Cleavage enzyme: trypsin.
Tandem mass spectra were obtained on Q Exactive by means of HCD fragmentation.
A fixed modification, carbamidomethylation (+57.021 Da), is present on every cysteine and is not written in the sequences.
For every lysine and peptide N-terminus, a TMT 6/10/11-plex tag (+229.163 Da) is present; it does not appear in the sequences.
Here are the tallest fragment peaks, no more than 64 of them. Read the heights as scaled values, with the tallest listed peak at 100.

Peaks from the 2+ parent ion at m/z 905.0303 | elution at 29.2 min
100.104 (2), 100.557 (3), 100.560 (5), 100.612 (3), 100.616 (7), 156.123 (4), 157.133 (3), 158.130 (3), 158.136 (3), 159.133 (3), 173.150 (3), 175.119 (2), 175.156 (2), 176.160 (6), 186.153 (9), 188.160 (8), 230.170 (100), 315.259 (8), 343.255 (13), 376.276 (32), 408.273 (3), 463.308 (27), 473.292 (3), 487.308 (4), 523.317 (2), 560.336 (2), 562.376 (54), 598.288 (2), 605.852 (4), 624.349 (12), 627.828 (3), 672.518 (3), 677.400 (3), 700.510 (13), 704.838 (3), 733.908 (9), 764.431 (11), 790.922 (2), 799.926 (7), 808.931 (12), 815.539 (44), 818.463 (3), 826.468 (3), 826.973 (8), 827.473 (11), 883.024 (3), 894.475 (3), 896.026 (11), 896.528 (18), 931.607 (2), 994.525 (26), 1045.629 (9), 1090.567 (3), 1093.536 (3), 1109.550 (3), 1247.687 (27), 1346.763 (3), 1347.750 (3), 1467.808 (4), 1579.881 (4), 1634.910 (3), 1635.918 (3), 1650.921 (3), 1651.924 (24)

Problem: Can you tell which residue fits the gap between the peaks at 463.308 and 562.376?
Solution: Gap 99.068: valine (V), residue mass 99.068.

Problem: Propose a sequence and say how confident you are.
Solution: {"LKDTESDVSK": "almost certain, 99%"}

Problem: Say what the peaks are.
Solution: 230.170: intact tag, 315.259: a_1, 343.255: b_1, 376.276: y_1, 463.308: y_2, 473.292: KD internal, 523.317: b_5^2+, 562.376: y_3, 624.349: b_7^2+, 672.518: a_2, 677.400: y_4, 700.510: b_2, 733.908: y_9^2+, 764.431: y_5, 815.539: b_3, 896.026: precursor-H2O^2+, 896.528: precursor-H2O^2+ isotope, 994.525: y_7, 1045.629: b_5, 1109.550: y_8, 1247.687: b_7, 1346.763: b_8

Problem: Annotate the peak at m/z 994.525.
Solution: mz=994.525; ion=y_7; description=the last 7 residues (TESDVSK), charge 1+

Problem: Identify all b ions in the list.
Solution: b1, b2, b3, b5, b7 and b8.

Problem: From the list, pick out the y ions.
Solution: y1, y2, y3, y4, y5, y7, y8 and y9.